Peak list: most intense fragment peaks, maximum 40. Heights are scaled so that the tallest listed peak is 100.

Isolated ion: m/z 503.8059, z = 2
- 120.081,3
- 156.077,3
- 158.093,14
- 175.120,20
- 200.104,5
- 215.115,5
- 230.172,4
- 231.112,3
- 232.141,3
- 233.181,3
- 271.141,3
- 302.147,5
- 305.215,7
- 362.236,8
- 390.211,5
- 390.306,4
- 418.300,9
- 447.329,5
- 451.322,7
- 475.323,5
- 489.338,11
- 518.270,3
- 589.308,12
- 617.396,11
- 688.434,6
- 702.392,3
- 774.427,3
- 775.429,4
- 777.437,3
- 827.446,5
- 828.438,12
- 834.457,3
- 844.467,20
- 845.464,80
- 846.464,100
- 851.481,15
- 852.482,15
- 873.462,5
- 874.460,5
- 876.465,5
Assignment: (tmtpro)-IAQASGR - high, 99%
Modifications: a TMTpro tag on the N-terminus; Chemical formula: C36[13C]7H76N12[15N]2O13; Monoisotopic mass: 1005.5892 Da; Observed mass: 1005.597 Da; Order taken from the database: none
Assigned peaks: {"175.120": "y1 +R", "232.141": "y2 +G", "390.211": "y4 +AS", "518.270": "y5 +Q", "589.308": "y6 +A", "418.300": "b1 +(tmtpro)-I", "489.338": "b2 +A", "617.396": "b3 +Q", "688.434": "b4 +A", "158.093": "y1-NH3", "215.115": "y2-NH3", "302.147": "y3-NH3", "390.306": "a1", "271.141": "internal AQA", "305.215": "whole tag"}

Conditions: The sample originates from Mus musculus. Experimental condition: run type: fraction series; material: hippocampus; fraction: 40. For digestion, trypsin was used. Acquisition: HCD on Orbitrap Exploris 480.